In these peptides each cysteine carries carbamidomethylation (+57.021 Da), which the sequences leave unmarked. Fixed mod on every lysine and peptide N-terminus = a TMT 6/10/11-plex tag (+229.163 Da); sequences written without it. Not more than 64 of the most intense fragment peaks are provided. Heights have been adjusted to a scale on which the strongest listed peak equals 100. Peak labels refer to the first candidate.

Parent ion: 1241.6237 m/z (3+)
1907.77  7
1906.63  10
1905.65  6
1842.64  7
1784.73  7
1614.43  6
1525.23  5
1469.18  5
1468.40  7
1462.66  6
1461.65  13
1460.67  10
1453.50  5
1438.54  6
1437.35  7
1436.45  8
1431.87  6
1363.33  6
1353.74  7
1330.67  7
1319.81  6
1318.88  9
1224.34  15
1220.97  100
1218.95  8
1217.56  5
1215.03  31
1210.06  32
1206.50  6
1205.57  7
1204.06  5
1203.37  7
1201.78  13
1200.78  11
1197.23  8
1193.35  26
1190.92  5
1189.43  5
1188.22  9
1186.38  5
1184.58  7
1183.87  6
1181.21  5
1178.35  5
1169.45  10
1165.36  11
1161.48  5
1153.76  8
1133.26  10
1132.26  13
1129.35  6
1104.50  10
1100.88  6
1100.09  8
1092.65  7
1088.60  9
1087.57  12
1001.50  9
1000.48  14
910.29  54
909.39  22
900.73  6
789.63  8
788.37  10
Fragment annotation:
* 788.37 = y5
* 1000.48 = y7 +PD
* 1087.57 = y8 +S
* 1200.78 = y9 +L
* 1460.67 = y11 +PY
* 909.39 = y12++ +K
* 1104.50 = y16++
* 1153.76 = y17++ +V
* 1905.65 = b14
* 1132.26 = b15++ +K
* 1318.88 = b18++ +PYL
* 1461.65 = y22-NH3++ or y22-H2O++
* 1001.50 = y7 iso1
* 1088.60 = y8 iso1
Putative peptide: DIYYNNM[Oxidation]EEVCGGDKPYLSPDILEGK (90%)
Chemical formula: C156[13C]12H259N34[15N]3O53S2 | Theoretical neutral mass: 3721.8464 Da | Share of listed intensity explained: 22% | Protein: Atlastin GTPase 3 (ATL3, A0A0B8RTX1) | Residues: 361-386 | Measured neutral mass: 3721.849 Da | Stretches of unproven order: D1-E9, C11-D14, P16-Y17, P20-D21, I22-K26

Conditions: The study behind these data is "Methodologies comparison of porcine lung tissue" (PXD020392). Organism of origin: Sus scrofa domesticus. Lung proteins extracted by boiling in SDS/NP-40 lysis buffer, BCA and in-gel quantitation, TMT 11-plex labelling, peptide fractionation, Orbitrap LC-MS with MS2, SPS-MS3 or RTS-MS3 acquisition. The sample: material: lung tissue; tmt mix: control and hydrogen sulfide inhalation lung samples; fraction: fraction 4. Proteins were proteolysed with trypsin. The spectra come from Orbitrap Fusion Lumos, and fragmentation was by CID. Fragments were measured at unit resolution, so match them within 0.5 m/z.